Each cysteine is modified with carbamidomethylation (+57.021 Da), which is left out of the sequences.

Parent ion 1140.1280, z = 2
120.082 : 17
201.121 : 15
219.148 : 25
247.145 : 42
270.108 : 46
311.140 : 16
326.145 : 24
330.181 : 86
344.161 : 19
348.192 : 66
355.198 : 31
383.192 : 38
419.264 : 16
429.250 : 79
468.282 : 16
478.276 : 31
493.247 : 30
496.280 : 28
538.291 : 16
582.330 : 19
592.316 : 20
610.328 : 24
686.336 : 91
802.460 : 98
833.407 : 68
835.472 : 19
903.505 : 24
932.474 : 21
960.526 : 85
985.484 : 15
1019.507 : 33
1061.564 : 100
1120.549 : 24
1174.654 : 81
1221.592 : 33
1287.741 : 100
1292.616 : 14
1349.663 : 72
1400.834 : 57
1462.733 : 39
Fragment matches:
y(4): 478.276
y(8): 802.460
y(9): 903.505
y(10): 960.526
y(11): 1061.564
y(12): 1174.654
y(13): 1287.741
y(14): 1400.834
y(17)^2: 835.472
b(2): 247.145
b(3): 348.192
b(5): 610.328
b(3)-18: 330.181
b(4)-18: 429.250
b(5)-18: 592.316
a(2): 219.148
a(5): 582.330
internal VT: 201.121
internal PGD: 270.108
internal PGDI: 383.192
internal PGDII: 496.280
immonium F: 120.082
Putative peptide: FVTVYPGDIILTGTPAGVGVFR
Reliability: 0.99
Modified residues: none; Molecular formula: C108H167N25O29; Monoisotopic mass: 2278.2362 Da; Precursor mass error: +2.3 ppm; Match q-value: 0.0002; Precursor neutral mass: 2278.241 Da

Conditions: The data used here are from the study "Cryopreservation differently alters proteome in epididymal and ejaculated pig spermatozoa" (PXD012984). The sample originates from Sus scrofa domesticus. Sample conditions: material: spermatozoa. enzyme=trypsin. Data were collected on TripleTOF 5600.